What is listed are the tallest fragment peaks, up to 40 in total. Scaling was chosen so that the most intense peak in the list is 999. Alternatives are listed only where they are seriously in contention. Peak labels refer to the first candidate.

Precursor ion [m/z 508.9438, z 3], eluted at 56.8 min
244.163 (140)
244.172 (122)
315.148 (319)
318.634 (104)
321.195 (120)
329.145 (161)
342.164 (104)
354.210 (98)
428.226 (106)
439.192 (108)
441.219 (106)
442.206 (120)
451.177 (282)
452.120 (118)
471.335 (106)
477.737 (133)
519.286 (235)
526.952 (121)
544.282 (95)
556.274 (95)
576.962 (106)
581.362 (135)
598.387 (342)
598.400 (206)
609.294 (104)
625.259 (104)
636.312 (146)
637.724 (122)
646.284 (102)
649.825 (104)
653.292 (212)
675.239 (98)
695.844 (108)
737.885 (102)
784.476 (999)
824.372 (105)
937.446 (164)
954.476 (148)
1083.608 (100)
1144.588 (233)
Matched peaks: y2 +PK = 244.163 | y5 +QLI = 598.387 | y6 +W = 784.476 | y9 +NNA = 1083.608 | b3 +DVN = 329.145 | b5 +LN = 556.274 | y5-NH3 = 581.362 | b6-NH3 = 653.292 | int(WQL) = 428.226
Likeliest peptide: DVNLNNAWQLIPK
Estimated confidence: 0.99
Mass error: -0.0 ppm
Matched intensity: 35%
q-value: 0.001
Organism: Chryseobacterium nematophagum
Precursor neutral mass: 1523.810 Da

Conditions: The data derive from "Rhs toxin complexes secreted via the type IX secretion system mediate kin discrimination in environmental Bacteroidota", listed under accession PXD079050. The sample originates from Chryseobacterium nematophagum. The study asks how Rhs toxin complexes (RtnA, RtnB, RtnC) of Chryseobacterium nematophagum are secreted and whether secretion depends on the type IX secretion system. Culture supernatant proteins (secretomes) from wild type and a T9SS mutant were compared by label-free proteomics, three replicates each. Peptides were generated by digestion with trypsin. Instrument: timsTOF HT.